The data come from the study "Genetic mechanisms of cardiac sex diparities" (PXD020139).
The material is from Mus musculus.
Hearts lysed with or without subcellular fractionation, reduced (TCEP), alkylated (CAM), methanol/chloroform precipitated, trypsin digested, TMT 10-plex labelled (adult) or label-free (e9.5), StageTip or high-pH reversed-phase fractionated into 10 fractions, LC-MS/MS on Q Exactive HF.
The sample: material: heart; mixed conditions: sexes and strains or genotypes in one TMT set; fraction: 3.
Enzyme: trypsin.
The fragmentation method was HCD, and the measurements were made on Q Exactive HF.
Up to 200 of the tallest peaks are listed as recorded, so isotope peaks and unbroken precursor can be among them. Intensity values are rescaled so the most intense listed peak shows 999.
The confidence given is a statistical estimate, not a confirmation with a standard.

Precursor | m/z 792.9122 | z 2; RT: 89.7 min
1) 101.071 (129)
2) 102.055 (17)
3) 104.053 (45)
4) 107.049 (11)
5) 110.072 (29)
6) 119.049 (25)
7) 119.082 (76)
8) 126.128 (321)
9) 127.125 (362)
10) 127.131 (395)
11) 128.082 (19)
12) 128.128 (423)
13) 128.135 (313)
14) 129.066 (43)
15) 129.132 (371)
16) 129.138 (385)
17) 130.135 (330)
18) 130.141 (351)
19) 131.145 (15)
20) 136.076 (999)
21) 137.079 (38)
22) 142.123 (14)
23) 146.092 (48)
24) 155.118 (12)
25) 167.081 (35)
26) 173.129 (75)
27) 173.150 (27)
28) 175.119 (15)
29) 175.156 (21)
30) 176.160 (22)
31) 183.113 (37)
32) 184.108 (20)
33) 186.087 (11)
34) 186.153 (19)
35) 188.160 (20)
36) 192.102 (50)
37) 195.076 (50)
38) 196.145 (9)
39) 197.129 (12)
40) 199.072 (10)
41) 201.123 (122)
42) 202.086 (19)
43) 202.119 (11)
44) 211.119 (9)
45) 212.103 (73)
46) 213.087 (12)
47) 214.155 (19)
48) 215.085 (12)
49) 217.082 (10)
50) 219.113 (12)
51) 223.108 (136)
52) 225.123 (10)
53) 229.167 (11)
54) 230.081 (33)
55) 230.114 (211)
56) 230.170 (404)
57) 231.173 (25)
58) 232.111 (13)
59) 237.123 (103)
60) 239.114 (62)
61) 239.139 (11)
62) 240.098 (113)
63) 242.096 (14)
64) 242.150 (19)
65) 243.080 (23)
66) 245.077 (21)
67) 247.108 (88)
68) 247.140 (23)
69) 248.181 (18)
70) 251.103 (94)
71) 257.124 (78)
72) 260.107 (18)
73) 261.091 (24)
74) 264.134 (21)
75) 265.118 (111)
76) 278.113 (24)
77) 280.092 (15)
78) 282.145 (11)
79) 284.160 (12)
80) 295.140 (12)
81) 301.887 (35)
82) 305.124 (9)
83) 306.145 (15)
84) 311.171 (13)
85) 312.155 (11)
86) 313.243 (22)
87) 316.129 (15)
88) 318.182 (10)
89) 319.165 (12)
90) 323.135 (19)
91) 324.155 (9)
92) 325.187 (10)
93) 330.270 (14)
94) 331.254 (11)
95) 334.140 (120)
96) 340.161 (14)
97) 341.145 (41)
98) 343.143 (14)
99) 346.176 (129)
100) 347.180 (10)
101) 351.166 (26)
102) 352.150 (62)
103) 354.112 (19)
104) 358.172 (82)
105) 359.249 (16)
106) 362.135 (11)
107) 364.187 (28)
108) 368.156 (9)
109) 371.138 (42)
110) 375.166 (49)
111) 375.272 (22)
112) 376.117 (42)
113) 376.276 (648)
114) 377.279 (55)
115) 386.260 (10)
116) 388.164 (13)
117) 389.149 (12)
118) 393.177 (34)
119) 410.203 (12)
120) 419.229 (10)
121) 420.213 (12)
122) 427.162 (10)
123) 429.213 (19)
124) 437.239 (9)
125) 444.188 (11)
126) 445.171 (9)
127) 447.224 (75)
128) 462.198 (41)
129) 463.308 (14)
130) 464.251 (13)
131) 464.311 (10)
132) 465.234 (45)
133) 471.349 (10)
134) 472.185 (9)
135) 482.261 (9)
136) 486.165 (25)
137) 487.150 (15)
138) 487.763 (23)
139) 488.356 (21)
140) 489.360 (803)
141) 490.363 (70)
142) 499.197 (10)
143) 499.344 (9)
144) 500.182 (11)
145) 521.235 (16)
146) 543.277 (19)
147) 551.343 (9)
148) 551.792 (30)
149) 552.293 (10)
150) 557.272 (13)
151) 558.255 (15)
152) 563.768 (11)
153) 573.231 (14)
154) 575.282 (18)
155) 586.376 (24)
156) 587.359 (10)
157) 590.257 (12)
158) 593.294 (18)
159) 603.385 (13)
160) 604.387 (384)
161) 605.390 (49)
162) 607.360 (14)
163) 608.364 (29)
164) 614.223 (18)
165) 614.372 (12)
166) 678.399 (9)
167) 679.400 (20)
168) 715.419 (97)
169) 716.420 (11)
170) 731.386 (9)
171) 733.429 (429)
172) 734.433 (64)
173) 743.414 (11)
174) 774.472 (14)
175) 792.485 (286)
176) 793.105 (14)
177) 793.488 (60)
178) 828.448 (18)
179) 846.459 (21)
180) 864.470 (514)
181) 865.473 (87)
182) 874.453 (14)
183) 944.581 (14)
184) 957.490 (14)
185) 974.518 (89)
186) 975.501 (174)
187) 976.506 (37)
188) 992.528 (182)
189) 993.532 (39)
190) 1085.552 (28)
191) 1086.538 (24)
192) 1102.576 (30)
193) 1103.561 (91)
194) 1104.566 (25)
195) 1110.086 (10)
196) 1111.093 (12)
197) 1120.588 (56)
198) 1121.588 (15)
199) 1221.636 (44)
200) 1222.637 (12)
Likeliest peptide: LSYTQQMEDLK[+229.1629]
Match confidence: 99%
Mods: a TMT 6/10/11-plex tag on K11
Elemental formula: C66[13C]4H114N15[15N]O23S
Share of listed intensity explained: 82%
Bonds covered: 9 of 10
Protein match: Myosin-6 (Myh6, Q02566)
Measured neutral mass: 1583.810 Da
Fragment ions: Y immonium at 136.076, y2 at 489.360, y1 at 376.276, y5 at 864.470, y4 at 733.429, reporter at 128.128, tag ion at 230.170, reporter at 127.131, reporter at 129.138, y3 at 604.387, reporter at 129.132, reporter at 127.125, reporter at 130.141, reporter at 130.135, reporter at 126.128, reporter at 128.135, int(TQ) at 230.114, y6 at 992.528, y6-NH3 at 975.501, int(SY-CO) at 223.108, Q immonium at 101.071, b3-H2O at 346.176, b2 at 201.123, int(SYT-H2O) at 334.140, int(YT) at 265.118, int(YT-CO) at 237.123, y4-H2O at 715.419, int(SY) at 251.103, y7-NH3 at 1103.561, y6-H2O at 974.518, int(YT-H2O) at 247.108, y5 M+1 at 865.473, int(TQQ) at 358.172, int(QQ) at 257.124, b4-H2O at 447.224, a2 at 173.129, int(TQ-H2O) at 212.103, y2 M+1 at 490.363, y4 M+1 at 734.433, int(SYT) at 352.150, y7 at 1120.588, y1 M+1 at 377.279, int(YTQ-H2O) at 375.166, y3 M+1 at 605.390, b4 at 465.234, M immonium at 104.053, y8 at 1221.636, int(QME-H2O) at 371.138, int(MED) at 376.117, y6 M+1 at 993.532, Y immonium M+1 at 137.079, b2-H2O at 183.113, y6-NH3 M+1 at 976.506, int(YTQ) at 393.177, y7-H2O^2 at 551.792, y7-H2O at 1102.576, b3 at 364.187, y7-NH3 M+1 at 1104.566, tag ion M+1 at 231.173, y3-H2O at 586.376, int(ME) at 261.091, int(ME-H2O) at 243.080, y6-H2O^2 at 487.763, int(ED) at 245.077, y5-H2O at 846.459, int(QM) at 260.107, b5-H2O at 575.282, b5 at 593.294, E immonium at 102.055, int(YTQQ) at 521.235, y1-NH3 at 359.249, y7 M+1 at 1121.588, reporter at 131.145, int(TQQ-H2O) at 340.161, int(QQM) at 388.164, int(QM-CO) at 232.111, int(QME) at 389.149, y8 M+1 at 1222.637, y4-H2O M+1 at 716.420, int(TQ-CO) at 202.119, int(ED-CO) at 217.082, y7-H2O^2 M+1 at 552.293, b3-H2O M+1 at 347.180, y3-NH3 at 587.359, y2-H2O at 471.349, a4 at 437.239